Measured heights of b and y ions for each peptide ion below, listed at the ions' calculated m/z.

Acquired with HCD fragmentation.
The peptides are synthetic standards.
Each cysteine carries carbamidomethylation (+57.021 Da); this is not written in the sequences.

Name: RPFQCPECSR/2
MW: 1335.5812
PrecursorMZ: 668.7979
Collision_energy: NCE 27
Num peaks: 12
175.119 34 y1
254.161 22 b2
422.182 66 y3
458.211 17 b7(2+)
529.288 16 b4
538.226 14 b8(2+)
590.747 42 y9(2+)
648.277 42 y5
689.319 46 b5
915.414 83 b7
1162.477 26 b9
1180.487 100 y9

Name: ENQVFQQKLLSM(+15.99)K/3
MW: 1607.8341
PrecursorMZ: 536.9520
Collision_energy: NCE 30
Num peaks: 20
147.113 7 y1
244.093 5 b2
294.148 4 y2
304.178 1 y5(2+)
368.225 3 y6(2+)
372.151 6 b3
381.180 16 y3
432.255 4 y7(2+)
471.220 2 b4
494.264 13 y4
496.284 12 y8(2+)
569.818 100 y9(2+)
607.348 11 y5
619.352 38 y10(2+)
683.382 13 y11(2+)
735.443 5 y6
740.403 4 y12(2+)
863.502 7 y7
991.560 2 y8
1138.629 2 y9

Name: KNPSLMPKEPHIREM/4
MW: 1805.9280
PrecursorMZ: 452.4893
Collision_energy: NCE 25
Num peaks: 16
150.058 11 y1
343.176 7 y5(2+)
379.534 23 y9(3+)
391.703 84 y6(2+)
427.230 5 b4
435.202 4 y3
513.276 25 b9(2+)
520.271 5 y8(2+)
522.271 26 y13(3+)
540.314 35 b5
548.286 15 y4
560.285 14 y14(3+)
568.798 100 y9(2+)
634.318 9 y10(2+)
671.354 5 b6
782.398 10 y6